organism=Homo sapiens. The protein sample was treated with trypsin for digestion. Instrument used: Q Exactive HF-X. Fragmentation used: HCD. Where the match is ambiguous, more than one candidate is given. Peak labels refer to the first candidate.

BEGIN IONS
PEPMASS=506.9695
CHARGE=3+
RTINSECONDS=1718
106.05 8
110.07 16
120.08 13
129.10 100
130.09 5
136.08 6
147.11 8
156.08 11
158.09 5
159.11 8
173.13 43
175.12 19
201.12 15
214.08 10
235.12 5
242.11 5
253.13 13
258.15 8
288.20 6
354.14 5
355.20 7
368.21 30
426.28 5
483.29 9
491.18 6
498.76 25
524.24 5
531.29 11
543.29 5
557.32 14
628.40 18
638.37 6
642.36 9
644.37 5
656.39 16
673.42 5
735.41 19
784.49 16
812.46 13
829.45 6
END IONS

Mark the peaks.
156.08 y1 +H, 253.13 y2 +P, 638.37 y6, 735.41 y7 +P, 368.21 y7^2, 426.28 b4, 557.32 b5 +M, 656.39 b6 +V, 784.49 b7 +K, 235.12 y2-H2O, 673.42 b13-H2O^2, 628.40 a6, 242.11 PGS internal, 258.15 GSI internal, 355.20 PGSI internal, 483.29 PGSIK internal, 110.07 H immonium

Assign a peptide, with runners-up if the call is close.
RGLVMVKPGSIKPH
Match probability: 0.99

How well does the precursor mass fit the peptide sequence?
The deviation from the calculated m/z of 506.9694 is +0.2 ppm.

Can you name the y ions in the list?
y1, y2, y6 and y7.

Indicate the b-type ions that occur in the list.
b4, b5, b6 and b7.